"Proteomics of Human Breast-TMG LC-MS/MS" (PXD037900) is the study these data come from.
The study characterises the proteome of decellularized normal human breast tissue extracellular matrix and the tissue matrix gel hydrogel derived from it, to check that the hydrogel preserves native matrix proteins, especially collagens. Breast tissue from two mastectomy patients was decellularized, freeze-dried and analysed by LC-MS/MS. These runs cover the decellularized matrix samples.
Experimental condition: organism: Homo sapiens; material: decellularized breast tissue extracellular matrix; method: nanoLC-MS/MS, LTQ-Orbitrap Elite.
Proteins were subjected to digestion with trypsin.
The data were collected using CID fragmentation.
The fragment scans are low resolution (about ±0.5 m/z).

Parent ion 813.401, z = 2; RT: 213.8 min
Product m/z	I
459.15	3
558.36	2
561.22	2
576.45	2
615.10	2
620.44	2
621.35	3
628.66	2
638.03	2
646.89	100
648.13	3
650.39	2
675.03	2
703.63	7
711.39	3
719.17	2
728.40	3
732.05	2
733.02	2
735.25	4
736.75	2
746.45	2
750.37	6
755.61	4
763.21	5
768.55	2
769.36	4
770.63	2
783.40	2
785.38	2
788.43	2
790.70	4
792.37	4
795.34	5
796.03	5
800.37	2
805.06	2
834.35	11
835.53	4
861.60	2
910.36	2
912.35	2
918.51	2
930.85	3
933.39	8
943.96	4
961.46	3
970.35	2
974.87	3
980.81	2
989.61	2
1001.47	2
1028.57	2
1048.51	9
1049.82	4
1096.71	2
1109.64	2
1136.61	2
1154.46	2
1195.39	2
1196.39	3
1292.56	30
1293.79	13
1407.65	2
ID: YGIPFDVVDDLTGSK [very strong]
Modified residues: none
Molecular formula: C74H112N16O25
Calculated mass: 1624.7985 Da
Explained intensity: 52%
Backbone bonds with an ion: 5 of 14
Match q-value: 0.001
Order taken from the database: Y1-I3, P4-F5, D9-K15
Explained peaks:
ion	m/z
y7	735.25
y8	834.35
y9	933.39
y10	1048.51
y12	1292.56
y12++	646.89
b7	792.37
y8 isotope	835.53